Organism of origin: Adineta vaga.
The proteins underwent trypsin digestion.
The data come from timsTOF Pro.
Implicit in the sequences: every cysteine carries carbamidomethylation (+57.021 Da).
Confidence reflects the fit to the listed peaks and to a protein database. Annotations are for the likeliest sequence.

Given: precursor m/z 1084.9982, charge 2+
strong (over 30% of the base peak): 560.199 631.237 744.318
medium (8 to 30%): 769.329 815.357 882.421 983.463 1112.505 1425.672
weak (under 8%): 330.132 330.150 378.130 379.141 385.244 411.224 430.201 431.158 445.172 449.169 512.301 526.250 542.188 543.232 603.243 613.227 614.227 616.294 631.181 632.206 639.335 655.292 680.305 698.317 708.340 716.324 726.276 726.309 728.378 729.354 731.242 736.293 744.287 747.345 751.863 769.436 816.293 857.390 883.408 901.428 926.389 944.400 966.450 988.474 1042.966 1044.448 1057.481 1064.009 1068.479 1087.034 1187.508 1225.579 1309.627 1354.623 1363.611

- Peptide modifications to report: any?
  Yes. Reportable: cyclisation to pyroglutamate on the N-terminus.

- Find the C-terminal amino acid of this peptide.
  K (lysine).

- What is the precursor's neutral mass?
  Result 2167.982 Da; calc: (m/z − 1.00728) × 2.

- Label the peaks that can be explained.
  411.224 = y3 +TYK; 526.250 = y4 +D; 655.292 = y5 +E; 769.329 = y6 +N; 882.421 = y7 +L; 983.463 = y8 +T; 1112.505 = y9 +E; 1225.579 = y10 +L; 1354.623 = y11 +E; 1425.672 = y12 +A; 330.150 = b3 +[Gln->pyro-Glu]-QAF; 445.172 = b4 +D; 560.199 = b5 +D; 631.237 = b6 +A; 744.318 = b7 +I; 815.357 = b8 +A; 944.400 = b9 +E; 1057.481 = b10 +L; 966.450 = y8-NH3; 542.188 = b5-H2O; 613.227 = b6-H2O; 726.309 = b7-H2O; 926.389 = b9-H2O; 603.243 = a6; 716.324 = a7; 378.130 = FDD internal; 449.169 = AFDD internal

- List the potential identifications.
  [Gln->pyro-Glu]-QAFDDAIAELETLNEDTYK
Estimated confidence: secure